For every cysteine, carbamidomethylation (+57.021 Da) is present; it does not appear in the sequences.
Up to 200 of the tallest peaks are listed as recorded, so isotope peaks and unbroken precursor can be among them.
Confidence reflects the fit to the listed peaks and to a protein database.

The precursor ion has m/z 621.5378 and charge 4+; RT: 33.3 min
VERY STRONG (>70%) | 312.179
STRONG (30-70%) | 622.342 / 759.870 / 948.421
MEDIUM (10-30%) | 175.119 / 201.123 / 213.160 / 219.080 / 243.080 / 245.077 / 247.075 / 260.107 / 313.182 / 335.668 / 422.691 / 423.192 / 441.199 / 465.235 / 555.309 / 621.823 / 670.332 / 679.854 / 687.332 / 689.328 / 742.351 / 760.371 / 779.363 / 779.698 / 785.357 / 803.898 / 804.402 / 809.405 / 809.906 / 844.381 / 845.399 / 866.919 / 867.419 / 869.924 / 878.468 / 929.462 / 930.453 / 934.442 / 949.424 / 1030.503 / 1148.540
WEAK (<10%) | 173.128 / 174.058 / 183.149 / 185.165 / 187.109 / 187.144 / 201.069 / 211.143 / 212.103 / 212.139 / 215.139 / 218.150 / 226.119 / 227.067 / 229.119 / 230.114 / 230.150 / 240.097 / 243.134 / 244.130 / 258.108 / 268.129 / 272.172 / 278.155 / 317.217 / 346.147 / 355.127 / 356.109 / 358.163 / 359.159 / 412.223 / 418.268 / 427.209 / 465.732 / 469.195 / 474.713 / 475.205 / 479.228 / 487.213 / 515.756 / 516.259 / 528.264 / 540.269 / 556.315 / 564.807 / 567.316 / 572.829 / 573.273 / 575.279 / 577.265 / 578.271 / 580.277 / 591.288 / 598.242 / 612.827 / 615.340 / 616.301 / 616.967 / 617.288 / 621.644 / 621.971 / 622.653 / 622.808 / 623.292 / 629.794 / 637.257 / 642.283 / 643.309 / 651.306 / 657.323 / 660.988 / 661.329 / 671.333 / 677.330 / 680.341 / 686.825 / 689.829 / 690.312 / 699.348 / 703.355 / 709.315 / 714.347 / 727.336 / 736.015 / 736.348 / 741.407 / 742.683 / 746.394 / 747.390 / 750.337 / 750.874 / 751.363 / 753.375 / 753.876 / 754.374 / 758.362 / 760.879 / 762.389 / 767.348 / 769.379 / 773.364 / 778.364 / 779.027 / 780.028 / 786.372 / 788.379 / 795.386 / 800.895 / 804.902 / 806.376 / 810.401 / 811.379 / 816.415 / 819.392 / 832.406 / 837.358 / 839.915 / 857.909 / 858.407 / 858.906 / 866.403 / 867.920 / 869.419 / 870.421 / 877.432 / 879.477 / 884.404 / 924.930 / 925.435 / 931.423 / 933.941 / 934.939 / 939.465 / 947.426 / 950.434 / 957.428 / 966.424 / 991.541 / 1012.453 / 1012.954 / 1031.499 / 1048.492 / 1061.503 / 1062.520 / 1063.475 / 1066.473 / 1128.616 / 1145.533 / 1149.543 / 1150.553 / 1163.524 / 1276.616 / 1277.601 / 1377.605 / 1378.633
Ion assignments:
| m/z | ion |
|---|---|
| 175.12 | y1 |
| 312.18 | y2 |
| 427.21 | y3 |
| 278.16 | y4++ |
| 670.33 | y5 |
| 335.67 | y5++ |
| 785.36 | y6 |
| 948.42 | y7 |
| 474.71 | y7++ |
| 1061.50 | y8 |
| 1148.54 | y9 |
| 689.33 | y11++ |
| 753.38 | y12++ |
| 803.90 | y13++ |
| 869.42 | y14++ |
| 933.94 | y15++ |
| 260.11 | b2 |
| 767.35 | y6-H2O |
| 629.79 | y10-H2O++ |
| 795.39 | y13-NH3++ |
| 924.93 | y15-H2O++ |
| 925.44 | y15-NH3++ |
| 243.08 | b2-NH3 |
| 358.16 | internal EDI |
| 359.16 | internal DDK |
| 313.18 | y2 isotope |
| 671.33 | y5 isotope |
| 689.83 | y11++ isotope |
| 753.88 | y12++ isotope |
| 754.37 | y12++ 2nd isotope |
| 804.40 | y13++ isotope |
| 804.90 | y13++ 2nd isotope |
| 869.92 | y14++ isotope |
| 870.42 | y14++ 2nd isotope |
| 934.44 | y15++ isotope |
| 934.94 | y15++ 2nd isotope |
| 949.42 | y7 isotope |
| 950.43 | y7 2nd isotope |
| 1149.54 | y9 isotope |
| 1150.55 | y9 2nd isotope |
Top hit: MQEDIEMTKTQSIYDDKN[Deamidated]HR [0.99]
Modifications: deamidation on N18; Formula: C102H163N29O39S2; Precursor mass error: +4.7 ppm; Cleavages seen: 15 of 19; Precursor neutral mass: 2482.122 Da

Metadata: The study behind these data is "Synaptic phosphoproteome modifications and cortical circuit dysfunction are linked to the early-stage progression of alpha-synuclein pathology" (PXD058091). The sample analysed here came from Mus musculus. The sample: strain: C57; material: sensorimotor cortex homogenate; treatment: alpha-synuclein preformed fibrils; time: 3 months post-injection; extract: phosphopeptide enrichment (PolyMAC). The peptides result from digestion with trypsin. Setup: Orbitrap Fusion Lumos, HCD.